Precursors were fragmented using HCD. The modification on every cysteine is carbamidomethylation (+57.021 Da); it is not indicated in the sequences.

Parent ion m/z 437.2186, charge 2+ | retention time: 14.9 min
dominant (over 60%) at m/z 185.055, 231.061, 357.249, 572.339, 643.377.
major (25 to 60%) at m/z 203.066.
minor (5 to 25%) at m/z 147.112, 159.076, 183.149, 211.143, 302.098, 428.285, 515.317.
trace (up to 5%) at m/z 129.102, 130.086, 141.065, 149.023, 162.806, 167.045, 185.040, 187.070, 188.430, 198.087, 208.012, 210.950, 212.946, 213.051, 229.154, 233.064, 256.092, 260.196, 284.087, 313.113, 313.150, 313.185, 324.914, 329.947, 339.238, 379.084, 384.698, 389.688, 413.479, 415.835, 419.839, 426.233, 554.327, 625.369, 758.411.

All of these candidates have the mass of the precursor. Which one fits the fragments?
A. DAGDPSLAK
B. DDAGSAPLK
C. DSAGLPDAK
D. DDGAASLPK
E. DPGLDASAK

B
Number of matched b and y ions: 4 for A, 9 for B, 3 for C, 6 for D and 2 for E.

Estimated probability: 99%
Assigned peaks: y1 = 147.11, y2 = 260.20, y3 = 357.25, y4 = 428.29, y5 = 515.32, y6 = 572.34, y7 = 643.38, b2 = 231.06, b3 = 302.10, y1-18 = 129.10, y1-17 = 130.09, y3-18 = 339.24, y6-18 = 554.33, y7-18 = 625.37, y7-18^2 = 313.19, b2-18 = 213.05, b3-18 = 284.09, a2 = 203.07, internal SA-18 = 141.07, internal SA = 159.08, internal PL-28 = 183.15, internal DA = 187.07, internal PL = 211.14, internal GSAP = 313.15